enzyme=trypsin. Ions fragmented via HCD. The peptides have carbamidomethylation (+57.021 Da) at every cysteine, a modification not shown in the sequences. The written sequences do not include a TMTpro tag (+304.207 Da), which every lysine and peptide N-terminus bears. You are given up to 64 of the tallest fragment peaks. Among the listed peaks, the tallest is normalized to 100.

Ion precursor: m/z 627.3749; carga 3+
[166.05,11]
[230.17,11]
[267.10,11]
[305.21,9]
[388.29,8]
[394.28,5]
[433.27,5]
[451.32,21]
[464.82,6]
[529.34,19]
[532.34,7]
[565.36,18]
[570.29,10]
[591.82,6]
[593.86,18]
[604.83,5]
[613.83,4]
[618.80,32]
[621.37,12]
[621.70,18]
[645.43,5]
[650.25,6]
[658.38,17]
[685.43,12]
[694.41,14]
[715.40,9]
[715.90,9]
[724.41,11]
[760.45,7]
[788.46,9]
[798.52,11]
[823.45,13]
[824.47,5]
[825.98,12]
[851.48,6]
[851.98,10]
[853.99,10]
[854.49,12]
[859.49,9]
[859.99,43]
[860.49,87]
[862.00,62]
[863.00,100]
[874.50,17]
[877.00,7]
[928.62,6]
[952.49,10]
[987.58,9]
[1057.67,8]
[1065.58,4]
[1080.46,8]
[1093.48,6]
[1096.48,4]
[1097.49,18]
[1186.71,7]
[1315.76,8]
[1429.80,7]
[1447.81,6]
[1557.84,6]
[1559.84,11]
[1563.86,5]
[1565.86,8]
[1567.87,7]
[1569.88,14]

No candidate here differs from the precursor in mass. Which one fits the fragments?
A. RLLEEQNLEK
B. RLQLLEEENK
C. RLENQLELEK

The answer is B.

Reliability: 99%
Peaks accounted for:
ion	m/z
intact tag	305.21
y1	451.32
b5++	464.82
b6++	529.34
y2	565.36
b7++	593.86
precursor-H2O+++	621.37
precursor-NH3+++	621.70
b8++	658.38
b3-NH3	685.43
y3	694.41
b9++	715.40
b9++ isotope	715.90
b4-NH3	798.52
y4	823.45
b5	928.62
y5	952.49
b6	1057.67
y6	1065.58
b7	1186.71
b8	1315.76
b9	1429.80